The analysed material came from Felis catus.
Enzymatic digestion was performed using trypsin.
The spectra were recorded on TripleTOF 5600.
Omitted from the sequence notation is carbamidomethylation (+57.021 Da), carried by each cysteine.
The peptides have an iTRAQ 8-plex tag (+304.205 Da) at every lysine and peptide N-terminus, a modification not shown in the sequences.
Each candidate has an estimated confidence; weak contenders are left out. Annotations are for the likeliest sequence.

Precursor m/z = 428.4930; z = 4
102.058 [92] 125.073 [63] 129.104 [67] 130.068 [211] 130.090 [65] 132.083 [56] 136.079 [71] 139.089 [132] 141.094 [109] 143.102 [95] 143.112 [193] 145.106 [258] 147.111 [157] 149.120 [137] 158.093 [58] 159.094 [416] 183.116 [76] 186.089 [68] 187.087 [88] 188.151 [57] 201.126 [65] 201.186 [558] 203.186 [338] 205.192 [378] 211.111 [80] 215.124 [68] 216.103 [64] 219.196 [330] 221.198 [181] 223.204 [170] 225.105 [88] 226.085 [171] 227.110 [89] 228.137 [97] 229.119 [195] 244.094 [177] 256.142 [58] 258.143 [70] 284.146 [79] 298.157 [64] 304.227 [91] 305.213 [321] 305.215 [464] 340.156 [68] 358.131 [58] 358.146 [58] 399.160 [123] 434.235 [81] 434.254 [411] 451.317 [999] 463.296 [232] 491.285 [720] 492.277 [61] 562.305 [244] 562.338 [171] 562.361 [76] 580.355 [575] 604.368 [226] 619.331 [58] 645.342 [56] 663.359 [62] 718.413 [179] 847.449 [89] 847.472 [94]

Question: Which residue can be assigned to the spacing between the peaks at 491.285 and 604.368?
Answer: The peaks are 113.083 apart, matching leucine or isoleucine (L/I) with residue mass 113.084.

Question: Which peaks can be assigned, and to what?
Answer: y1 451.317; b1 491.285; y2 580.355; imm. W 159.094; a1 463.296; b2 604.368; b3 718.413; b4 847.472; y2-H2O 562.361; int NEN 358.131

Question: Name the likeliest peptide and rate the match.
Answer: WLNENAVEK 0.99